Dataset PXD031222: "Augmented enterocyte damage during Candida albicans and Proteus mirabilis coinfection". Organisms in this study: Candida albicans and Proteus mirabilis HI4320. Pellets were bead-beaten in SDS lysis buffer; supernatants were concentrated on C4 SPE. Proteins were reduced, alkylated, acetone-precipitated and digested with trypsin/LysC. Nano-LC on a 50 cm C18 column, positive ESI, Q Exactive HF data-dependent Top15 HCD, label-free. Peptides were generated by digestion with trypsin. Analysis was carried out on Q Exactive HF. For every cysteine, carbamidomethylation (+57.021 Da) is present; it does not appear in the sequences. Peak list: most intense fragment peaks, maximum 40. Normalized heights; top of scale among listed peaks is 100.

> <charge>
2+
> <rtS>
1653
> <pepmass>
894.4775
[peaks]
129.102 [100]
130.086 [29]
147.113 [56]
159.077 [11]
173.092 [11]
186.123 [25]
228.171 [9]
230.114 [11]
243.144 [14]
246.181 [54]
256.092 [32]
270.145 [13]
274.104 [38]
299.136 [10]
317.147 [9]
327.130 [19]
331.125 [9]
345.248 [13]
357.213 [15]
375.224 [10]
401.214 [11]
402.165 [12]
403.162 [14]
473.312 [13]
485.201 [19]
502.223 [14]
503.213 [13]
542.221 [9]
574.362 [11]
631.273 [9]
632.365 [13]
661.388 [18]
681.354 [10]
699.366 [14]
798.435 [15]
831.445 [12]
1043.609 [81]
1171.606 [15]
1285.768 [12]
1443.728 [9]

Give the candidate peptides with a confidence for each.
GDTAGTGGKPATLSTGAVVK (0.99)

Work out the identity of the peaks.
y1 (147.113), y2 (246.181), y3 (345.248), y5 (473.312), y6 (574.362), y7 (661.388), y11 (1043.609), y14 (1285.768), b3 (274.104), b5 (402.165), b6 (503.213), b17 (1443.728), y1-18 (129.102), y1-17 (130.086), y2-18 (228.171), b3-18 (256.092), b4-18 (327.130), b6-18 (485.201), b7-18 (542.221), internal GT (159.077), internal TA (173.092), internal GK (186.123), internal TAG (230.114), internal GGK (243.144), internal PAT (270.145), internal STGA (317.147)

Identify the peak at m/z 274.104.
That's b3 at m/z 274.104, in other words the first 3 residues (GDT), charge 1+.

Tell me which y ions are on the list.
y1, y2, y3, y5, y6, y7, y11 and y14.

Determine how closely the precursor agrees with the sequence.
Referenced to the computed m/z of 894.4785, the error is -1.1 ppm.